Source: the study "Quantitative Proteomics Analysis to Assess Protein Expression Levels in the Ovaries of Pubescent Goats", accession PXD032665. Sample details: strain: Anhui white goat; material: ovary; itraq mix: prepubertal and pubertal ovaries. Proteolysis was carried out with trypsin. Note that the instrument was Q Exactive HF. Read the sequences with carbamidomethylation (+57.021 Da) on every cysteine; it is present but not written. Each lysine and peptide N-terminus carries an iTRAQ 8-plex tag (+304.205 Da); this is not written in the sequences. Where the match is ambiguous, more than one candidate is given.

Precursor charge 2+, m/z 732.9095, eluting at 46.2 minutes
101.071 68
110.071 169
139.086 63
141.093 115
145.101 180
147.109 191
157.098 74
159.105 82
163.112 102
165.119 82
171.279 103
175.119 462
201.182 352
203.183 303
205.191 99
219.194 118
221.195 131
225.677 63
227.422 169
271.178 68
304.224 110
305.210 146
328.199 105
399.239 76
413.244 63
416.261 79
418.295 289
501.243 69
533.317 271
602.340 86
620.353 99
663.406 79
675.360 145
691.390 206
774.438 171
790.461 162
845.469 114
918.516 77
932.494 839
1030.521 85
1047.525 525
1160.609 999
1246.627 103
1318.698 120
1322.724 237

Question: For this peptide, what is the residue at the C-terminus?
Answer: It is arginine (R).

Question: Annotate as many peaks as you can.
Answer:
  932.494 y(9)
  1047.525 y(10)
  175.119 y(1)
  418.295 b(1)
  533.317 b(2)
  691.390 b(4)
  774.438 y(7)
  790.461 b(5)
  305.210 cleaved tag
  675.360 y(6)
  845.469 y(8)
  328.199 y(3)-NH3
  620.353 b(3)
  602.340 b(3)-H2O
  416.261 y(4)
  918.516 b(6)
  399.239 y(4)-NH3
  271.178 y(2)-NH3
  101.071 imm. Q

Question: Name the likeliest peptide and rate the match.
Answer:
1. LDSAVQMAGLR	very strong, 99%

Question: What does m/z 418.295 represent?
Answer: m/z 418.295 corresponds to b(1), i.e. the first residue (L), charge 1+.